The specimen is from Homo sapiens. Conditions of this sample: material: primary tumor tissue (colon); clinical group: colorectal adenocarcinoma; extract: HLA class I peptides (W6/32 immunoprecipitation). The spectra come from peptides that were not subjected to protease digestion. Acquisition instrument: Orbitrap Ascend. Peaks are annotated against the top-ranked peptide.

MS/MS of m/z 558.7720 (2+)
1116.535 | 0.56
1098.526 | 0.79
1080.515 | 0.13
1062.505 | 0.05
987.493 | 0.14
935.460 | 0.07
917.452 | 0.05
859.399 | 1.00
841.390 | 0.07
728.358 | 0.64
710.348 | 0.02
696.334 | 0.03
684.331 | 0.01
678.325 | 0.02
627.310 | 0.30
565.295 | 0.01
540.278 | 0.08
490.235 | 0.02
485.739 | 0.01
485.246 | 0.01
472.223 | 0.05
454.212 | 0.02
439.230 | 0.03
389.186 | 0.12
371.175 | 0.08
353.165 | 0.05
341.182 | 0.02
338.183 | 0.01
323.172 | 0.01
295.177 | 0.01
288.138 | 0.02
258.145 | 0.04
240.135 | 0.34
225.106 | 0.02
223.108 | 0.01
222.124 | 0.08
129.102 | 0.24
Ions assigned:
338.18: y2 +RY
439.23: y3 +T
540.28: y4 +T
627.31: y5 +S
728.36: y6 +T
859.40: y7 +M
987.49: y8 +K
258.15: b2 +EK
389.19: b3 +M
490.24: b4 +T
935.46: b8
710.35: y6-H2O
841.39: y7-H2O
485.25: y8-H2O++
485.74: y8-NH3++
240.14: b2-H2O
371.18: b3-H2O
472.22: b4-H2O
917.45: b8-H2O
1116.54: parent
Peptide: EKMTSTTRY
Confidence: very high
Close rivals: none found
Mods: none
Precursor error: +1.2 ppm
Intensity explained: 71%
Protein match: Pre-mRNA-processing factor 40 homolog A (PRPF40A, O75400)
Taxon: Homo sapiens
Precursor neutral mass: 1115.529 Da
Order not shown by the fragments: none